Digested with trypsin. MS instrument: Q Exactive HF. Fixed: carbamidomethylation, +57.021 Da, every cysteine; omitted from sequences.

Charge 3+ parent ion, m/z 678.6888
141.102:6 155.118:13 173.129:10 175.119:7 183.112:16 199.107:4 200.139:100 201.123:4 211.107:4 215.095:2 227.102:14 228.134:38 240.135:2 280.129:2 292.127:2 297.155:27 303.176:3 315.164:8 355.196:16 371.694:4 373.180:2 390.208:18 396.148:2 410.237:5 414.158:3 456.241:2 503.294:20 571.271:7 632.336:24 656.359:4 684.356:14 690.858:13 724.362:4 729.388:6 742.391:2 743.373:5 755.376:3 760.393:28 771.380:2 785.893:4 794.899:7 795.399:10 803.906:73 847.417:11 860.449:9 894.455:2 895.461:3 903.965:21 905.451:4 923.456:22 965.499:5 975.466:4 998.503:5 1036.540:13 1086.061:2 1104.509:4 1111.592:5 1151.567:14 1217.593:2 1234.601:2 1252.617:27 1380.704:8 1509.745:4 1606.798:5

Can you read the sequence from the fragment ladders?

With m/z 678.6888 and charge 3+, the precursor has a neutral mass of 2033.045 Da.

y series, C-terminal residue first, counted from water plus a proton (19.018):
y1 175.119: +156.101 = R
y2 303.176: +128.057 = Q
y3 390.208: +87.032 = S
y4 503.294: +113.086 = L/I
y5 632.336: +129.042 = E
y6 760.393: +128.057 = Q
y7 923.456: +163.063 = Y
y8 1036.540: +113.084 = L/I
y9 1151.567: +115.027 = D
y10 1252.617: +101.050 = T
y11 1380.704: +128.087 = K
y12 1509.745: +129.041 = E
y13 1606.798: +97.053 = P
Gap from the last y ion to MH+: 427.25 = a stretch that the mass alone does not identify

For the b series, read from the N-terminus and start from a proton (1.007):
b2 228.134: +227.127 = a gap, perhaps A + R, or L/I + N, or Q + V
b3 315.164: +87.030 = S
b(n) 998.503: +683.339 = a stretch that the mass alone does not identify
b(n) 1111.592: +113.089 = L/I

From b 315.164, y 1606.798 and the neutral mass: 113.10 = L/I

What the steps support is <gap 227.127>SLPEKTDLYQELSQR; they leave the rest open. L is written for L/I.

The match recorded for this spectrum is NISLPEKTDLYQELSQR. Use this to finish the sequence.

- NI: calculated 227.127, observed 227.127
Peptide mass: 2033.043 Da (calculated).

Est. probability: 99%
Interpreted peaks:
200.139 a2+
803.906 y13++
228.134 b2+
760.393 y6+
1252.617 y10+
297.155 b3-H2O+
632.336 y5+
923.456 y7+
903.965 y15++
503.294 y4+
390.208 y3+
183.112 int. IS-H2O
355.196 int. PEK
684.356 int. PEKTDL
227.102 int. PE
1151.567 y9+
690.858 y11++
1036.540 y8+
173.129 int. IS-CO
795.399 y13-NH3++
860.449 y14++
315.164 b3+
1380.704 y11+
175.119 y1+
794.899 y13-H2O++
571.271 int. PEKTD
410.237 b4-H2O+
1606.798 y13+
1111.592 b10+
998.503 b9+
743.373 y6-NH3+
199.107 int. PE-CO
201.123 int. IS
371.694 y6-H2O++
905.451 y7-H2O+
211.107 b2-NH3+
1509.745 y12+
303.176 y2+
755.376 y12++
895.461 y15-NH3++
1234.601 y10-H2O+
456.241 int. PEKT
742.391 y6-H2O+
373.180 y3-NH3+
292.127 int. YQ